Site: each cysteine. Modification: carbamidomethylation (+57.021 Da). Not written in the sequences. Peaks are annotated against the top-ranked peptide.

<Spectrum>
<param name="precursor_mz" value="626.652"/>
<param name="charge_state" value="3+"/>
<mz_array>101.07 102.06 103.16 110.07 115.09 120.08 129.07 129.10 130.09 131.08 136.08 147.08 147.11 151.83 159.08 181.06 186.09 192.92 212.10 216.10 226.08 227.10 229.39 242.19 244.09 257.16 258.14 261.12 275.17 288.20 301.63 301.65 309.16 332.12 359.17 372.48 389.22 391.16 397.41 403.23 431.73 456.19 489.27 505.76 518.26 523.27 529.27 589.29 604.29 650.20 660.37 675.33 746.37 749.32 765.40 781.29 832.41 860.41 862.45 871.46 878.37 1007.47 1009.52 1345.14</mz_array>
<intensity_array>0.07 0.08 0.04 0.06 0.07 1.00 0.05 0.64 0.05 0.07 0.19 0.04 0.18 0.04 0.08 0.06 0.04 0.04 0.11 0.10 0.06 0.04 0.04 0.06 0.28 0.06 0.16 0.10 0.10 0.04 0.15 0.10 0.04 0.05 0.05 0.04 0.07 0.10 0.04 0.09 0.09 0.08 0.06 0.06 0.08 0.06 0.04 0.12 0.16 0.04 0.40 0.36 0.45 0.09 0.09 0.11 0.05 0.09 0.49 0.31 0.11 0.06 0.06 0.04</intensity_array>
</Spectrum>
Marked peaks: y1 +K at 147.11, y2 +Q at 275.17, y4 +DV at 489.27, y5 +D at 604.29, y6 +A at 675.33, y7 +A at 746.37, y8 +N at 860.41, y9 +F at 1007.47, b2 +GT at 159.08, b6 at 660.37, b8 +PN at 871.46, y1-H2O at 129.10, y1-NH3 at 130.09, y2-H2O at 257.16, y2-NH3 at 258.14, a2 at 131.08, int(NA) at 186.09, int(PN) at 212.10, int(IK) at 242.19, int(PY) at 261.12, int(PNF) at 359.17, int(KPY) at 389.22, imm Q at 101.07, imm F at 120.08, imm Y at 136.08
Sequence: GTIKPYPNFNAADDVQK
Match confidence: secure, 99%
Chemical formula: C84H128N22O27
Explained intensity: 60%
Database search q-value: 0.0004
Protein: Annexin (anxa4.L, Q90X16)
Protein positions: 8-24
Order not shown by the fragments: G1-T2, I3-Y6, P7-N8, D14-V15

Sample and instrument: Source species: Xenopus laevis. Stage NF60 calvaria cleaned with collagenase/trypsin and dried, chondroitinase-treated, then extracted sequentially with 4 M guanidine (E1) and 0.5 M EDTA (E2). SP3 cleanup and trypsin digestion, reversed-phase nanoLC on UltiMate 3000 with Q Exactive HF-X, HCD. Conditions of this sample: material: calvaria bone (frontoparietal); time: stage NF60 (metamorphic tadpole). Enzyme: trypsin. Tandem mass spectra were obtained on Q Exactive HF-X. Charge deconvolution was applied to those fragments whose charge was readable.